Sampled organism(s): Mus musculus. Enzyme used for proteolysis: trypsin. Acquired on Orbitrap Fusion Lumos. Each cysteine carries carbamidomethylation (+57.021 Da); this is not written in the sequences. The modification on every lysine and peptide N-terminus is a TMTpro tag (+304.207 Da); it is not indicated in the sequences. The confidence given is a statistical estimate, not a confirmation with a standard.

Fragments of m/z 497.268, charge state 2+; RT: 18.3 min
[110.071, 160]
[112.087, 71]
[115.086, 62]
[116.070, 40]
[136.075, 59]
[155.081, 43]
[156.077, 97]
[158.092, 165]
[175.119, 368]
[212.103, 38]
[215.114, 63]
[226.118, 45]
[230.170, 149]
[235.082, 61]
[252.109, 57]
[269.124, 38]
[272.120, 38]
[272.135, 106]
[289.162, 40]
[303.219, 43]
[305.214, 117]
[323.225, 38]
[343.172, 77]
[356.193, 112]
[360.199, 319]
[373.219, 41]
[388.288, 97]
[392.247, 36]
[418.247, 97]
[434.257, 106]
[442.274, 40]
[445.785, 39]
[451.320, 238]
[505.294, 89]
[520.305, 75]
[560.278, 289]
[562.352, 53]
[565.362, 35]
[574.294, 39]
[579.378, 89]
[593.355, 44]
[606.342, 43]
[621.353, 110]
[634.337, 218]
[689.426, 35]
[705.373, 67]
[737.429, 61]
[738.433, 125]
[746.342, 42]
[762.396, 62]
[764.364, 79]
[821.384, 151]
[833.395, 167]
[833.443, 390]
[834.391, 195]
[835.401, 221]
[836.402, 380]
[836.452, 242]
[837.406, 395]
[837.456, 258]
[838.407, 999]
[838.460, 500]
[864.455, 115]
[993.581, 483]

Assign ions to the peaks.
175.119 y1 | 289.162 y3 | 360.199 y4 | 560.278 y6 | 434.257 b1 | 505.294 b2 | 634.337 b3 | 705.373 b4 | 762.396 b5 | 158.092 y1-NH3 | 215.114 y2-NH3 | 272.135 y3-NH3 | 343.172 y4-NH3 | 606.342 a3 | 112.087 immonium R-NH3 | 305.214 intact tag

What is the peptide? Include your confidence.
EAEAGGR
Probability correct: 0.99

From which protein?
Putative RNA-binding protein 15B (Rbm15b, Q6PHZ5), residues 29 to 35.

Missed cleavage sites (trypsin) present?
Zero missed sites.

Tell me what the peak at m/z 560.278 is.
The peak at m/z 560.278 is assigned to y6, which represents the last 6 residues (AEAGGR), charge 1+.